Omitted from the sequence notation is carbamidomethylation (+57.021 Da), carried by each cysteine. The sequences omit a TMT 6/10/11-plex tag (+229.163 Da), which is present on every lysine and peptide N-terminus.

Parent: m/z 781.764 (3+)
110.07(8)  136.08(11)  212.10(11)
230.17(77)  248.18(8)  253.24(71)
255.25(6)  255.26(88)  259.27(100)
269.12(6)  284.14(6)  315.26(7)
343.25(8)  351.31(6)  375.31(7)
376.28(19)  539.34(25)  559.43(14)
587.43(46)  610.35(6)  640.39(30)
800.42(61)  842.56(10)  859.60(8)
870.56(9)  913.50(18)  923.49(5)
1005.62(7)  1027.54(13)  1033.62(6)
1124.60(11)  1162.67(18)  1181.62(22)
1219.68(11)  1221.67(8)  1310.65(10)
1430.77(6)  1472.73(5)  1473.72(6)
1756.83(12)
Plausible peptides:
1. KPWYEGPNICTYK, probability 0.99
Modified residues: only the fixed ones
Formula: C101[13C]12H170N21[15N]3O27S
Theoretical neutral mass: 2342.2702 Da
Explained intensity: 58%
Bonds covered: 11 of 12
From protein: Transforming growth factor-beta-induced protein (MGAL_10B071309, A0A8B6C1U1)
Measured neutral mass: 2342.270 Da
Identified fragments:
230.17 → whole tag
800.42 → y4
587.43 → b1
640.39 → y3
539.34 → y2
1181.62 → y8
376.28 → y1
1162.67 → b5
913.50 → y5
559.43 → a1
1027.54 → y6
1756.83 → y12
1219.68 → b6
1124.60 → y7
136.08 → imm Y
212.10 → internal PN
842.56 → a3
1310.65 → y9
870.56 → b3
1005.62 → a4
1473.72 → y10
1033.62 → b4
284.14 → internal PW
269.12 → internal GPN
610.35 → b6^2+
1430.77 → b8

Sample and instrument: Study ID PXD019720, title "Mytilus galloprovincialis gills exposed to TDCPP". Species of origin: Mytilus galloprovincialis. Sample conditions: run type: fraction series; material: gills; mixed conditions: control, solvent control (acetone) and TDCPP 10 µg/L at 7 and 28 days; extract: high pH reversed-phase peptide fraction; fraction: fraction 7. The digesting enzyme was trypsin. Instrument = LTQ Orbitrap Elite.